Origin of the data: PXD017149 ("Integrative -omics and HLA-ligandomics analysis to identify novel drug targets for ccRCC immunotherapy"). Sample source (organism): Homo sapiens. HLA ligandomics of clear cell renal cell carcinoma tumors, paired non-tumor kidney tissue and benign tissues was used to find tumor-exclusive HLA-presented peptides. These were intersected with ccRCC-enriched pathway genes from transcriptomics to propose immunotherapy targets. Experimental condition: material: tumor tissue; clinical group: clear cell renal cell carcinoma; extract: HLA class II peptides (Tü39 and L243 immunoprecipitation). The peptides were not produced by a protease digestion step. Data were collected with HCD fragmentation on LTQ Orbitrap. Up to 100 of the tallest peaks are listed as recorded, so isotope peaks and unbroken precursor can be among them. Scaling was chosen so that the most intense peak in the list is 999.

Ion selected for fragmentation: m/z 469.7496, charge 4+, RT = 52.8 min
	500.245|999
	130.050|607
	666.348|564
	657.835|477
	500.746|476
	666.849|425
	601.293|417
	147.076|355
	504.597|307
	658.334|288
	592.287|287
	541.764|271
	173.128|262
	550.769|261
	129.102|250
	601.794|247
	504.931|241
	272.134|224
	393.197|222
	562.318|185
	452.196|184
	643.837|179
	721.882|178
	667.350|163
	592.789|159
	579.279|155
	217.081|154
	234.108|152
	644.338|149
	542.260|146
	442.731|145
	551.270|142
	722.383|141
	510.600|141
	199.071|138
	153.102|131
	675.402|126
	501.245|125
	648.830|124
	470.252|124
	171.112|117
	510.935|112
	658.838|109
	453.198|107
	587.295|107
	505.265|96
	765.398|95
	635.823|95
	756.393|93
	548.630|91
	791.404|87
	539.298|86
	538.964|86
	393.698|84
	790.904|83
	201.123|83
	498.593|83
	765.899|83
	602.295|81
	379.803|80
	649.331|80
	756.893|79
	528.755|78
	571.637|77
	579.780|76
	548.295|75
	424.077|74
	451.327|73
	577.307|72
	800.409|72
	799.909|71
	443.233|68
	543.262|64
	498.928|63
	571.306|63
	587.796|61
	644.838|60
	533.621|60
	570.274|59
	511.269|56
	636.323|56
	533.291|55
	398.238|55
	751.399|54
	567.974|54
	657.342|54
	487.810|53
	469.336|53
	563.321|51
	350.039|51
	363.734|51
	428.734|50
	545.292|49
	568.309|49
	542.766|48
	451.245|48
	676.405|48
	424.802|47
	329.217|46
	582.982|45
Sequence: RDRDLEVDTTLKSLSQ
Estimated confidence: very high
Molecular formula: C77H134N24O30
Mass error: -0.3 ppm
Share of listed intensity explained: 61%
Cleavages seen: 11 of 15
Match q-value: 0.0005
Protein: Collagen alpha-1(I) chain (COL1A1, P02452)
Position in protein: 1225-1240
Organism: Homo sapiens
Order taken from the database: R1-D2, R3-E6
What each peak is: b8^2 (500.245), y1-NH3 (130.050), b11^2 (657.835), b8^2 M+1 (500.746), b10^2 (601.293), y1 (147.076), b11^2 M+1 (658.334), b10-H2O^2 (592.287), b9-H2O^2 (541.764), SL-CO internal (173.128), b9^2 (550.769), b10^2 M+1 (601.794), b2 (272.134), b6^2 (393.197), y5 (562.318), b12^2 (721.882), b10-H2O^2 M+1 (592.789), y2-NH3 (217.081), y2 (234.108), b9-H2O^2 M+1 (542.260), b7^2 (442.731), b9^2 M+1 (551.270), b12^2 M+1 (722.383), b13^3 (510.600), y6 (675.402), b8^2 M+2 (501.245), b11-H2O^2 (648.830), b13^3 M+1 (510.935), b11^2 M+2 (658.838), b13^2 (765.398), b13-H2O^2 (756.393), b14^3 M+1 (548.630), b6^2 M+1 (393.698), SL internal (201.123), b13^2 M+1 (765.899), b10^2 M+2 (602.295), b11-H2O^2 M+1 (649.331), b13-H2O^2 M+1 (756.893), b14^3 (548.295), b15^3 (577.307), b7^2 M+1 (443.233), b9-H2O^2 M+3 (543.262), b13^3 M+2 (511.269), y5 M+1 (563.321), y5-NH3 (545.292), b9-H2O^2 M+2 (542.766), y6 M+1 (676.405), LKS internal (329.217)